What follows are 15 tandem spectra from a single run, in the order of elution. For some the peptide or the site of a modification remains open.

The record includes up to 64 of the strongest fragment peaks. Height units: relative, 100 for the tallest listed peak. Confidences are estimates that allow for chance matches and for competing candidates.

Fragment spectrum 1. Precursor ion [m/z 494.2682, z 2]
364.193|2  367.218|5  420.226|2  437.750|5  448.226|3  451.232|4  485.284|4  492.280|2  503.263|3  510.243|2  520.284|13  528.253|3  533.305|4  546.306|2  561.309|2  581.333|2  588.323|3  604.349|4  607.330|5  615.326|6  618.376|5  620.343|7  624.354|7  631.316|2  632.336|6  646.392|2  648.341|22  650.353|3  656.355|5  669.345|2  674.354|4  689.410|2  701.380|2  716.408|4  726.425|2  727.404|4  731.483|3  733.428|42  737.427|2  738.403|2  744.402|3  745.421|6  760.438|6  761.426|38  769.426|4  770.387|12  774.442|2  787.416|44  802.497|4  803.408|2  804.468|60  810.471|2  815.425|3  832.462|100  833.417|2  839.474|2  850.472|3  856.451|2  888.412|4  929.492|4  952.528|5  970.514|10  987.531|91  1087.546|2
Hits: {"SLYRQLAH": 0.98}
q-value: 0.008
Stretches of unproven order: S1-L2
Fragment ions: 448.226 is int(YRQ); 451.232 is y(4)-NH3; 503.263 is b(4)-NH3; 520.284 is b(4); 561.309 is int(LYRQ); 607.330 is y(5)-NH3; 620.343 is a(5); 624.354 is y(5); 631.316 is b(5)-NH3; 648.341 is b(5); 733.428 is a(6); 744.402 is b(6)-NH3; 761.426 is b(6); 770.387 is y(6)-NH3; 787.416 is y(6); 804.468 is a(7); 832.462 is b(7); 987.531 is parent

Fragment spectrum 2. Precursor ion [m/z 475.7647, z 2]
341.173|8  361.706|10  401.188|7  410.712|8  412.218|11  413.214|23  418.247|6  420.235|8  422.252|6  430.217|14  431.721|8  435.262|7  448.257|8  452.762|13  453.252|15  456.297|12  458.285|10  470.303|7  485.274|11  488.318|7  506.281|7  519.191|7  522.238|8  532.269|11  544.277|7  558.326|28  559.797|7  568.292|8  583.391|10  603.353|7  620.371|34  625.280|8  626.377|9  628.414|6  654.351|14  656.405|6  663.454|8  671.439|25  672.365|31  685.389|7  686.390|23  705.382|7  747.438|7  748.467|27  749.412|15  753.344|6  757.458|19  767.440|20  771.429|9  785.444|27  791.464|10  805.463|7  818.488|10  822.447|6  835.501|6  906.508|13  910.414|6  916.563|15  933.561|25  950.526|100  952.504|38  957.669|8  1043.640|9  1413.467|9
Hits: {"DSKVKNLF": 0.98}
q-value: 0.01
Stretches of unproven order: none
Fragment ions: 412.218 is b(4)-H2O; 418.247 is y(7)++; 430.217 is b(4); 470.303 is int(KVKN); 558.326 is b(5); 603.353 is y(5)-NH3; 620.371 is y(5); 654.351 is b(6)-H2O; 672.365 is b(6); 748.467 is y(6); 757.458 is a(7); 767.440 is b(7)-H2O; 785.444 is b(7); 818.488 is y(7)-NH3; 835.501 is y(7); 950.526 is parent

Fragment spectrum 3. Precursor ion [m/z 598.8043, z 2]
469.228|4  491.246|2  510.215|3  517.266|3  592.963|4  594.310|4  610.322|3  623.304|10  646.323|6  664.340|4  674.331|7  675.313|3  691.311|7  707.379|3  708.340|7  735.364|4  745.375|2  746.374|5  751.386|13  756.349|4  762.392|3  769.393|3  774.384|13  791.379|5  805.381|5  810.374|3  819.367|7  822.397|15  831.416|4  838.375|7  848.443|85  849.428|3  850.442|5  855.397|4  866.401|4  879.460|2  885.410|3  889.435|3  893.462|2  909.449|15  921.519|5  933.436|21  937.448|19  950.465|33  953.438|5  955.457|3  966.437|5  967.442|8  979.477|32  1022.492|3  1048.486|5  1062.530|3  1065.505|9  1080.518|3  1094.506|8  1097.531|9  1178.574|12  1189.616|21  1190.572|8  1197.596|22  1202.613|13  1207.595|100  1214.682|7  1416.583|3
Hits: {"VFQDRQYQI": 0.99}
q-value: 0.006
Stretches of unproven order: Q3-D4
Fragment ions: 469.228 is b(7)++; 646.323 is b(5); 707.379 is y(5); 774.384 is b(6); 805.381 is y(6)-NH3; 909.449 is a(7); 933.436 is y(7)-NH3; 937.448 is b(7); 950.465 is y(7); 1048.486 is b(8)-NH3; 1065.505 is b(8); 1097.531 is y(8)

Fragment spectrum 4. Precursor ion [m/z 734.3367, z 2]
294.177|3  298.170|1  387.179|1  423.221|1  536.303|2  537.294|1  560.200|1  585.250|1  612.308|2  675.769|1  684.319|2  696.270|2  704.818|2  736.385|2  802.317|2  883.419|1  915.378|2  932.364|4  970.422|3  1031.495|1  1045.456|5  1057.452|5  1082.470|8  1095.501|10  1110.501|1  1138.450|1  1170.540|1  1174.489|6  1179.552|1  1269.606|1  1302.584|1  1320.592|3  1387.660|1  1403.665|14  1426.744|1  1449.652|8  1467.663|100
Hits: {"(ac)-SDKPDM(ox)AEIEKF": 0.99}
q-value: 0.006
Stretches of unproven order: S1-K3, P4-D5, A7-E8
Fragment ions: 294.177 is y(2); 423.221 is y(3); 536.303 is y(4); 585.250 is b(5); 736.385 is y(6); 883.419 is y(7); 932.364 is b(8); 1031.495 is y(9)-CH4SO; 1045.456 is b(9); 1095.501 is y(9); 1110.501 is b(10)-CH4SO; 1174.489 is b(10); 1302.584 is b(11); 1467.663 is parent

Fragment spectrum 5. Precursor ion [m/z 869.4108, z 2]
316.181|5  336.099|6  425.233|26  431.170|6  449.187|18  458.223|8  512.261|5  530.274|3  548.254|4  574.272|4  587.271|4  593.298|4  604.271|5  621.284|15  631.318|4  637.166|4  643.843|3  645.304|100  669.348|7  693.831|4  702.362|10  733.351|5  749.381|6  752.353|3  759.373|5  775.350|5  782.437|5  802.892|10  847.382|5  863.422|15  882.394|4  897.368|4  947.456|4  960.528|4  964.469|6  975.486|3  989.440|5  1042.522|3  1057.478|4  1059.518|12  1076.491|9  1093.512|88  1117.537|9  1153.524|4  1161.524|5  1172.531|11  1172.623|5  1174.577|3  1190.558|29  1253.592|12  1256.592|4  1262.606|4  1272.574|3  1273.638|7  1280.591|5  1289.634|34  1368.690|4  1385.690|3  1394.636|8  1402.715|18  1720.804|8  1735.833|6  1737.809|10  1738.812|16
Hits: unidentified

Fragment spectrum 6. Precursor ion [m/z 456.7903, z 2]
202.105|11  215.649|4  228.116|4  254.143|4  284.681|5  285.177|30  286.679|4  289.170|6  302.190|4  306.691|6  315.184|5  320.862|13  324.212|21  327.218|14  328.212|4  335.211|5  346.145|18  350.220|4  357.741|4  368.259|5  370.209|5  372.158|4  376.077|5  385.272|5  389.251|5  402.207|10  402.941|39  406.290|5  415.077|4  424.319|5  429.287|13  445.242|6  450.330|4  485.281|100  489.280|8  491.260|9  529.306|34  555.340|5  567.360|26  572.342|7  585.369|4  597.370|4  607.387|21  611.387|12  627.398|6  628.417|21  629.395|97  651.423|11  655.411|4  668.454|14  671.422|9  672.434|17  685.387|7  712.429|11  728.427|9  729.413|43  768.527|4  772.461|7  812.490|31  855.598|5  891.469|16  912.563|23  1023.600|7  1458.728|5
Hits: none found

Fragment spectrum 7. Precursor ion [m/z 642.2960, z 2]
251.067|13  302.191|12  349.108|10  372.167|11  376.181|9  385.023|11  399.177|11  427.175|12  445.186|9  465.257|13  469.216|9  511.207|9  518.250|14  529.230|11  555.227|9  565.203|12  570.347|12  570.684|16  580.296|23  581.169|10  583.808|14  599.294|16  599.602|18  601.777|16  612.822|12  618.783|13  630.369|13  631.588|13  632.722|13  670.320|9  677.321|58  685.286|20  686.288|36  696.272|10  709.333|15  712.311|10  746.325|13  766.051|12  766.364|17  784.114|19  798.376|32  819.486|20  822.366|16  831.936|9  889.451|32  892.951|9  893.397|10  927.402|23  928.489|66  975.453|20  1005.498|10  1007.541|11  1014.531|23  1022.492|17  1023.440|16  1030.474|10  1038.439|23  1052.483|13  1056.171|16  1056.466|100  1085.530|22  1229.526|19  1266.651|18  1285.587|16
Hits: {"NLEELSEMRY": 0.95}
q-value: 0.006
Stretches of unproven order: N1-L2, S6-E7, M8-Y10
Fragment ions: 372.167 is int(LEE); 469.216 is y(3); 599.294 is b(5); 685.286 is y(5); 798.376 is y(6); 927.402 is y(7); 1038.439 is y(8)-H2O; 1056.466 is y(8)

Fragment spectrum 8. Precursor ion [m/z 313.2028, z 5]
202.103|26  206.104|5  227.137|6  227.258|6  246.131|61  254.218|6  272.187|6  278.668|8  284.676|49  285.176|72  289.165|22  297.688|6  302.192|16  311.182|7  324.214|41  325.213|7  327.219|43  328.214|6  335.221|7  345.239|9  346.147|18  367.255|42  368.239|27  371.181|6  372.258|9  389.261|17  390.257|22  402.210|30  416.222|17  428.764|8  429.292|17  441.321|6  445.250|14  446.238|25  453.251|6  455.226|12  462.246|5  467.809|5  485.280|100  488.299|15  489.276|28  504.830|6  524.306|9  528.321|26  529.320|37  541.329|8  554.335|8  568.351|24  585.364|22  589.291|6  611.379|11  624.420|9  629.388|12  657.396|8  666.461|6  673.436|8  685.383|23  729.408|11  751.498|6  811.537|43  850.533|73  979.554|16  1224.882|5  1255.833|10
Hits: unknown

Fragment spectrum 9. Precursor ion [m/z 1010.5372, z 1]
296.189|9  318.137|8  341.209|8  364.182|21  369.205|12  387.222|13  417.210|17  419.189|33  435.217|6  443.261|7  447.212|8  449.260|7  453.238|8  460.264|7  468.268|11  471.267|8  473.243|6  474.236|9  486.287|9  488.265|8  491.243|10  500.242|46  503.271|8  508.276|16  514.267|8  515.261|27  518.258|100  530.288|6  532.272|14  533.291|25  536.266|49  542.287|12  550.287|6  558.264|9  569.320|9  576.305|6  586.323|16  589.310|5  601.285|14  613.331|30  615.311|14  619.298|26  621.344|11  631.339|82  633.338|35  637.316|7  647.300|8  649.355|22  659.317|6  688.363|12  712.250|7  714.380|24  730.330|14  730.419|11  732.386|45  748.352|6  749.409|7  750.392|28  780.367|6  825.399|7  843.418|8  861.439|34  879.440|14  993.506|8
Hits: {"VYTATITEI": 0.95}
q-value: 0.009
Stretches of unproven order: V1-T3
Fragment ions: 364.182 is b(3); 387.222 is int(TATI); 417.210 is b(4)-H2O; 435.217 is b(4); 508.276 is a(5); 518.258 is b(5)-H2O; 536.266 is b(5); 621.344 is a(6); 631.339 is b(6)-H2O; 649.355 is b(6); 732.386 is b(7)-H2O; 750.392 is b(7); 861.439 is b(8)-H2O; 879.440 is b(8); 993.506 is parent-NH3

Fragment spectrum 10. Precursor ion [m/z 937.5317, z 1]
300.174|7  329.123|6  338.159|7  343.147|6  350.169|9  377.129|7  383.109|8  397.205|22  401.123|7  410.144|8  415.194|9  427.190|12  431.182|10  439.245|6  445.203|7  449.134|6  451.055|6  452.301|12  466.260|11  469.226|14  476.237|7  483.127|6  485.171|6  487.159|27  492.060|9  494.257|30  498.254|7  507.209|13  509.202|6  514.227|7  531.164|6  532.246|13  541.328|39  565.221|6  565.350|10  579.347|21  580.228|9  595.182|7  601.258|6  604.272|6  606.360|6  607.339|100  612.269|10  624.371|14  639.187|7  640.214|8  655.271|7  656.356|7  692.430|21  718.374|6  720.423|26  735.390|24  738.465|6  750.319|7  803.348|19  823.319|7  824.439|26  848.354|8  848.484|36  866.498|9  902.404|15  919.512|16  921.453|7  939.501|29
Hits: {"LPADPILQA": 0.95}
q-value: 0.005
Stretches of unproven order: P2-A3
Fragment ions: 397.205 is b(4); 439.245 is int(DPIL); 466.260 is a(5); 494.257 is b(5); 541.328 is y(5); 579.347 is a(6); 607.339 is b(6); 656.356 is y(6); 692.430 is a(7); 720.423 is b(7); 824.439 is y(8); 848.484 is b(8); 919.512 is parent-H2O

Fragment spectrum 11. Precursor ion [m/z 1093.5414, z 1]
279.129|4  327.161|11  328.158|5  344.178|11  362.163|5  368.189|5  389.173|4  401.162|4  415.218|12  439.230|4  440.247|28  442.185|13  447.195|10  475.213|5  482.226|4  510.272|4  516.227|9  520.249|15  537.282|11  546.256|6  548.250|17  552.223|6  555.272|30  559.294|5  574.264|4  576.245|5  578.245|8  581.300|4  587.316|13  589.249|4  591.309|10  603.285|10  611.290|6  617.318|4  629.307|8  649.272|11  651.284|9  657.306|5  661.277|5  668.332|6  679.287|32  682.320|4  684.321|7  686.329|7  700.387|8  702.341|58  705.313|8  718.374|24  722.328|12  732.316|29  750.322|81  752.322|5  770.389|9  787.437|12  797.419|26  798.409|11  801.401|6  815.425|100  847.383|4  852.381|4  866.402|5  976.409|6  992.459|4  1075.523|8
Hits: {"FIDPTQLPY": 0.85}
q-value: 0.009
Stretches of unproven order: F1-D3, P4-Q6, P8-Y9
Fragment ions: 279.129 is y(2); 327.161 is int(PTQ); 440.247 is int(PTQL); 684.321 is b(6)-H2O; 700.387 is y(6)-H2O; 702.341 is b(6); 718.374 is y(6); 787.437 is a(7); 797.419 is b(7)-H2O; 798.409 is b(7)-NH3; 815.425 is b(7); 1075.523 is parent-H2O

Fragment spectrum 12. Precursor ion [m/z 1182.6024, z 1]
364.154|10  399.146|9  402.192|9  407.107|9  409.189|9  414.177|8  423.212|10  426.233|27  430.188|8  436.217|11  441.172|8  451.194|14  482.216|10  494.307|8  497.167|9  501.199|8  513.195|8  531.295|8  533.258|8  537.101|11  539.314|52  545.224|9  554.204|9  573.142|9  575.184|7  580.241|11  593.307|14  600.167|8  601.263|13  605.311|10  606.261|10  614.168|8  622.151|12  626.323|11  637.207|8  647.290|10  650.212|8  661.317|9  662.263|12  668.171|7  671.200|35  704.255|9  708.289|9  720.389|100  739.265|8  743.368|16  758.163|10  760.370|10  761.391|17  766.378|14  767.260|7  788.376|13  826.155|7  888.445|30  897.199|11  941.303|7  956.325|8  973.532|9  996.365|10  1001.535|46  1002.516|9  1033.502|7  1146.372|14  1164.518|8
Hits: {"FTDVPSIQIY": 0.60, "LSMLSDLQIY": 0.30}
More than one peptide fits the precursor and some of the fragments.
Fragment ions for the first candidate: 364.154 is b(3); 423.212 is y(3); 426.233 is int(PSIQ); 539.314 is int(PSIQI); 605.311 is y(5)-H2O; 647.290 is b(6); 720.389 is y(6); 760.370 is b(7); 888.445 is b(8); 973.532 is a(9); 1001.535 is b(9)

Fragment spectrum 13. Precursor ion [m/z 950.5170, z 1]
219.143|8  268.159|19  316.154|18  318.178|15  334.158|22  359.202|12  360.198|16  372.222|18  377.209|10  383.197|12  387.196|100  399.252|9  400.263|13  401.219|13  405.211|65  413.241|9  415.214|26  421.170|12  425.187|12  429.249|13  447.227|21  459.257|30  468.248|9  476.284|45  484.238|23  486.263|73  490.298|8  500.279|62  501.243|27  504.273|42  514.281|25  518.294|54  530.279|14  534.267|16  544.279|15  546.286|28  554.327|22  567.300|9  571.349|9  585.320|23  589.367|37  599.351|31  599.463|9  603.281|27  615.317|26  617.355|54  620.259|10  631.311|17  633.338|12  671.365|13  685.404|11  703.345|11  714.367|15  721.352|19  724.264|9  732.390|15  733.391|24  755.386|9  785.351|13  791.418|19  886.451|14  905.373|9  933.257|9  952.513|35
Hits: {"FAVSVLDSL": 0.80, "ASVFVLDTV": 0.10}
More than one peptide fits the precursor and some of the fragments.
Fragment ions for the first candidate: 318.178 is b(3); 334.158 is y(3); 377.209 is a(4); 387.196 is b(4)-H2O; 399.252 is int(VSVL); 405.211 is b(4); 415.214 is int(SVLD); 447.227 is y(4); 476.284 is a(5); 486.263 is b(5)-H2O; 504.273 is b(5); 589.367 is a(6); 599.351 is b(6)-H2O; 615.317 is y(6)-H2O; 617.355 is b(6); 633.338 is y(6); 714.367 is b(7)-H2O; 732.390 is b(7)

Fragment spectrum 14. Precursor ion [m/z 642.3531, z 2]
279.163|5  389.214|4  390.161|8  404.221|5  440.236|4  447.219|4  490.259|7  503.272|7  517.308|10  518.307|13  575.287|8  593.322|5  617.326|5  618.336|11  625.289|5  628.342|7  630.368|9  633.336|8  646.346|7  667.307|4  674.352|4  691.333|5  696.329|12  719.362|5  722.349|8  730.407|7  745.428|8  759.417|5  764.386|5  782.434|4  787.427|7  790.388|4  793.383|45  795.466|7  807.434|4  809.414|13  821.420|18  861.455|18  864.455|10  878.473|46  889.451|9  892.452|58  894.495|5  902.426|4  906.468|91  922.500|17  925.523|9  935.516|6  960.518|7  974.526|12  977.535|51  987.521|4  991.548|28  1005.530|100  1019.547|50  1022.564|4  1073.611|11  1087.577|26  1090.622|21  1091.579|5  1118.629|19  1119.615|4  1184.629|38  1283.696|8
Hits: {"VPYEKGFALLF": 0.99}
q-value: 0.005
Stretches of unproven order: Y3-E4
Fragment ions: 279.163 is y(2); 389.214 is int(GFAL); 390.161 is int(PYE); 404.221 is int(KGFA); 503.272 is b(9)++; 575.287 is int(PYEKG); 617.326 is b(5); 633.336 is parent-H2O++; 646.346 is a(6); 674.352 is b(6); 722.349 is int(PYEKGF); 795.466 is y(7); 821.420 is b(7); 864.455 is a(8); 892.452 is b(8); 977.535 is a(9); 987.521 is b(9)-H2O; 1005.530 is b(9); 1087.577 is y(9); 1090.622 is a(10); 1118.629 is b(10); 1119.615 is b(10) 13C; 1184.629 is y(10); 1283.696 is parent

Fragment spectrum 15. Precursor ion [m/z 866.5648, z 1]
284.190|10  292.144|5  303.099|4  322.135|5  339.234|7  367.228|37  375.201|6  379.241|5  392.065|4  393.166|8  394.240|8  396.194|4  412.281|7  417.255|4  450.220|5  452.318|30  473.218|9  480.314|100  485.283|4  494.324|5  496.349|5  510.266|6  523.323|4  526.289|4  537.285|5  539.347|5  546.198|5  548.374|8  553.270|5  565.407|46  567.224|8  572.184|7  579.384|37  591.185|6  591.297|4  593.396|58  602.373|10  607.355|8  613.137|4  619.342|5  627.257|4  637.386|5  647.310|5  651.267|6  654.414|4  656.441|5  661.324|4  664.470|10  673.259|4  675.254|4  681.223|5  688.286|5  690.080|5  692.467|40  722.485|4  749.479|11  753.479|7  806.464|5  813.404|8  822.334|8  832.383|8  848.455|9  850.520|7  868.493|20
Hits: {"LPVGLIVGV": 0.90}
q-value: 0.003
Stretches of unproven order: V3-G4
Fragment ions: 284.190 is int(GLI); 339.234 is a(4); 367.228 is b(4); 452.318 is a(5); 480.314 is b(5); 565.407 is a(6); 579.384 is int(PVGLIV); 593.396 is b(6); 656.441 is y(7); 664.470 is a(7); 692.467 is b(7); 749.479 is b(8); 753.479 is y(8)

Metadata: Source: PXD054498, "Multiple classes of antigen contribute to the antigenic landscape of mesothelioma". The biological material was derived from Homo sapiens. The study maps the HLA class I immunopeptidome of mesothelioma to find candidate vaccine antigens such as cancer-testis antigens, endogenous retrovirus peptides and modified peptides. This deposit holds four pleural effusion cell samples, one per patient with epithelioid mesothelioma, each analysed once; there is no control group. Experimental condition: material: pleural effusion cells; clinical group: epithelioid malignant pleural mesothelioma; extract: HLA class I peptides (W6/32 immunoprecipitation). The peptides under study were measured in the absence of a protease digestion step. These spectra were measured on Bruker Daltonics timsTOF series.